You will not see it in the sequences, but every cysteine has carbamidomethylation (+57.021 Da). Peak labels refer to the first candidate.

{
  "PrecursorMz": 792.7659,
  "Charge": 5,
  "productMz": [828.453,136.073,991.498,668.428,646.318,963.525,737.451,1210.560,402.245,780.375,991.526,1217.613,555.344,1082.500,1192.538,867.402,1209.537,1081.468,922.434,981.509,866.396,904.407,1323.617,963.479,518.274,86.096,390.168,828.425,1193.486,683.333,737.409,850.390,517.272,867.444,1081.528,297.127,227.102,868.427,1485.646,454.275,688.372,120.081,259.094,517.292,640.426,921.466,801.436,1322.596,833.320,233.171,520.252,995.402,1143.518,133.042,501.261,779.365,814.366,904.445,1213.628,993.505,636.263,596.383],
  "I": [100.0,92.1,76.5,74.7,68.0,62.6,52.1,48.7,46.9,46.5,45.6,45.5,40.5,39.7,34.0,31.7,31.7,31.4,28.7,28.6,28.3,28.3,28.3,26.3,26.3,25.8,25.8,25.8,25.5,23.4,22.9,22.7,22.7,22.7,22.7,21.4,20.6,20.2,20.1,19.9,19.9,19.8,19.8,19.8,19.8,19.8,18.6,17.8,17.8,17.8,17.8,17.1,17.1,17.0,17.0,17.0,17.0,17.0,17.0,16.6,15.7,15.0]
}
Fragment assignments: 402.245 = y3, 517.272 = y4, 646.318 = y5, 1081.468 = y8, 1209.537 = y9, 1322.596 = y10, 814.366 = y13^2+, 454.275 = b4, 828.453 = b7, 991.498 = b8, 1217.613 = b10, 904.407 = y7-17, 390.168 = internal YPE, 86.096 = immonium L/I, 120.081 = immonium F, 133.042 = immonium C(cam), 136.073 = immonium Y
Peptide call: RSPLTICYPEYTGSNTYEEAAAYIQCQFEDLNR
Match probability: 90%
PTMs: only the fixed ones
Theoretical neutral mass: 3958.7778 Da
Error: +3.9 ppm
Share of listed intensity explained: 36%
Bond coverage: 11 of 32
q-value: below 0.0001
Precursor neutral mass: 3958.793 Da
Order not shown by the fragments: R1-L4, T5-C7, P9-E10, Y11-A20, A21-Y23, C26-F28, L31-R33

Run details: Species sampled: Homo sapiens. Experimental condition: material: induced pluripotent stem cells; strain: 32R1-P32. Peptides were generated by digestion with trypsin. Instrument = TripleTOF 5600.